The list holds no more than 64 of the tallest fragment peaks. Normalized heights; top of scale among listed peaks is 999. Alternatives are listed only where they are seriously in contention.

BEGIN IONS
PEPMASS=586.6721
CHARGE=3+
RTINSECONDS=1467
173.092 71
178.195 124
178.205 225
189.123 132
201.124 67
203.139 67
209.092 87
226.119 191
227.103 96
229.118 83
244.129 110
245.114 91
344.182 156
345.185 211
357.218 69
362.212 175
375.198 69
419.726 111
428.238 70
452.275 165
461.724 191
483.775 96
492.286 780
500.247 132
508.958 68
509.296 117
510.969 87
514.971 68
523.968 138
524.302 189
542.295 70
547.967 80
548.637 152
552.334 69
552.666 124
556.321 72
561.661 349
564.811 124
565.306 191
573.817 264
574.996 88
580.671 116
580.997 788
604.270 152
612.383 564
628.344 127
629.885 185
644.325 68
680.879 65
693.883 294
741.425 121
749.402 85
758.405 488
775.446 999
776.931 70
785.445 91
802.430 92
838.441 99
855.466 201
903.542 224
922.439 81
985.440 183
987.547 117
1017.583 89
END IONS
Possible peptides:
- VERDKLNKYGRPLLG, probability 99%
Elemental formula: C78H132N24O22; Mass error: -0.2 ppm; Intensity explained: 57%; Cleavages seen: 8 of 14; From protein: Ribulose bisphosphate carboxylase large chain (rbcL, P34915); Precursor neutral mass: 1756.994 Da; Order not shown by the fragments: V1-E2, R3-D4, G10-L13, L14-G15
Marked peaks:
y2: 189.123
y6: 612.383
y7: 775.446
y8: 903.542
y8++: 452.275
y9: 1017.583
y9++: 509.296
y11++: 629.885
b2: 229.118
b4: 500.247
b5: 628.344
b6: 741.425
b7: 855.466
b7++: 428.238
b8++: 492.286
b9++: 573.817
b13++: 785.445
b6-H2O++: 362.212
b7-NH3: 838.441
b7-NH3++: 419.726
b8-NH3++: 483.775
b9-H2O++: 564.811
b9-NH3++: 565.306
b13-NH3++: 776.931
a2: 201.124
precursor-H2O+++: 580.671
precursor-NH3+++: 580.997
int DK: 244.129

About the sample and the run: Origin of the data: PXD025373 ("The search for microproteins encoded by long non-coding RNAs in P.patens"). The sample is from Physcomitrium patens. Peptidomic mass spectrometry of the moss Physcomitrella patens was used to validate translation of small open reading frames predicted in long non-coding RNAs. Endogenous peptide extraction as described previously; LC-MS/MS on a Q Exactive HF. Sample details: material: gametophore; extract: endogenous peptides. The peptides were measured without protease digestion. The fragmentation method was HCD, and the measurements were made on Q Exactive HF.